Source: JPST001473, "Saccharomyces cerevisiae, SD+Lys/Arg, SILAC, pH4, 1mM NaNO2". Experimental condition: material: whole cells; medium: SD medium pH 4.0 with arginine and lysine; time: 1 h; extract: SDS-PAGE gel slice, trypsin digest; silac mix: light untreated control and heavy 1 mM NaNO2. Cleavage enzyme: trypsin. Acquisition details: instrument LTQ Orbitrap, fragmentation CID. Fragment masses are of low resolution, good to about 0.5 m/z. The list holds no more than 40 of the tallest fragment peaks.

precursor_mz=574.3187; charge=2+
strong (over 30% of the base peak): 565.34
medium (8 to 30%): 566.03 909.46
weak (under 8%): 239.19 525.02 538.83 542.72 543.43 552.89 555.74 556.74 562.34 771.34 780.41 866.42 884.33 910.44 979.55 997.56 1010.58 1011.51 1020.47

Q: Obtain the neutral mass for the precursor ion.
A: Take the m/z, subtract 1.00728, multiply what remains by 2, and you get 1146.623 Da.

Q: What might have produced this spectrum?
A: HTESTASGIIK(+4) (99%)

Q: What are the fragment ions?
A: 239.19 [b2]; 565.34 [precursor-H2O(2+)]; 771.34 [b8]; 780.41 [y8]; 884.33 [b9]; 909.46 [y9]; 910.44 [y9 iso1]; 997.56 [b10]; 1010.58 [y10]; 1011.51 [y10 iso1]

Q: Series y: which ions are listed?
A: y8, y9 and y10.

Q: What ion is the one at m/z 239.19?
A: m/z 239.19 is due to b2, that is, the first 2 residues (HT), charge 1+.